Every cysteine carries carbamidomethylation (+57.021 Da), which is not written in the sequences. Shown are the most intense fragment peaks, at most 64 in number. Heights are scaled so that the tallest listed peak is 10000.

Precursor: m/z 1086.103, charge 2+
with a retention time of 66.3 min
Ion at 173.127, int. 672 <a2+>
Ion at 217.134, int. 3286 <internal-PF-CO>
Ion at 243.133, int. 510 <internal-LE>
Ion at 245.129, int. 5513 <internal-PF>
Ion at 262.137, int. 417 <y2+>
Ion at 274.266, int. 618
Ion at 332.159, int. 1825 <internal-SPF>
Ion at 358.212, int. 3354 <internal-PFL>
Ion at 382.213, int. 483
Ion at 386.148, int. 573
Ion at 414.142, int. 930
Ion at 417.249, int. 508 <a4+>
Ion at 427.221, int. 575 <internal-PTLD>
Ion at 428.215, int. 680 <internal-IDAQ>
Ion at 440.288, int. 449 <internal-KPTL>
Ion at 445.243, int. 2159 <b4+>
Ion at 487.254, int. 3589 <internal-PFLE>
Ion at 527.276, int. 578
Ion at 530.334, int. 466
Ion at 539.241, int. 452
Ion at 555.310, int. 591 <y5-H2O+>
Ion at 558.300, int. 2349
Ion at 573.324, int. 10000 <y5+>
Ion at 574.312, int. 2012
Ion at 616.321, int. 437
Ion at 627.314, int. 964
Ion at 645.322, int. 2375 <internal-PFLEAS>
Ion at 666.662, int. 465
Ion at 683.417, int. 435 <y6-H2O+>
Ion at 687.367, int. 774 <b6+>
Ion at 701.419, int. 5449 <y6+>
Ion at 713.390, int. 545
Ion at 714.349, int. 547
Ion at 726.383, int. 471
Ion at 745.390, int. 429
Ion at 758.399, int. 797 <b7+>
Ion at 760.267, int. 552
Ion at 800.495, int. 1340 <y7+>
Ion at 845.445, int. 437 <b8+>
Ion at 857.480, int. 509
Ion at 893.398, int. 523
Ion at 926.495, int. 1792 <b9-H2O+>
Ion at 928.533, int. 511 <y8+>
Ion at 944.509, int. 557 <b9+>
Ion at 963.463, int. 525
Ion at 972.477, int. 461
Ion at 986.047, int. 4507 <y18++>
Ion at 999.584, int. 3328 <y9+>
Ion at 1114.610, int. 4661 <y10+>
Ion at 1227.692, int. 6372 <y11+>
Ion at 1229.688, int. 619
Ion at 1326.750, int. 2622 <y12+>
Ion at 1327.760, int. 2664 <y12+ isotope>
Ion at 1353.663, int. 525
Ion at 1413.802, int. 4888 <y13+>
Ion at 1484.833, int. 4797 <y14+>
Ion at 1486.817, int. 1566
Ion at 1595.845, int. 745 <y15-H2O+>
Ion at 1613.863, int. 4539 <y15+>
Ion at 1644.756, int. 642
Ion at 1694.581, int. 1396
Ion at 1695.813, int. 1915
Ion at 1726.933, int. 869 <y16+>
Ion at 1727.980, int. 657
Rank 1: ISPFLEASVIDAQVKPTLDK
Match confidence: 99%
Modifications: none | Chemical formula: C99H163N23O31 | Calculated mass: 2170.1885 Da | Matched intensity: 80% | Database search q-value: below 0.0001 | Species: Drosophila melanogaster | Measured neutral mass: 2170.191 Da | Stretches of unproven order: I1-S2, P3-F4, P16-L18, D19-K20

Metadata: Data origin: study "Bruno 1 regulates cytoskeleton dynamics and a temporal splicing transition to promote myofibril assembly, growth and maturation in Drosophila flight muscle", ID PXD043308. The sample derives from Drosophila melanogaster. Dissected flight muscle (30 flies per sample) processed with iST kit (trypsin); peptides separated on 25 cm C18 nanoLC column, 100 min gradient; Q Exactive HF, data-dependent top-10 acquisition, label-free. Sample conditions: material: flight muscle. The peptides result from digestion with trypsin. Setup: Q Exactive HF, HCD.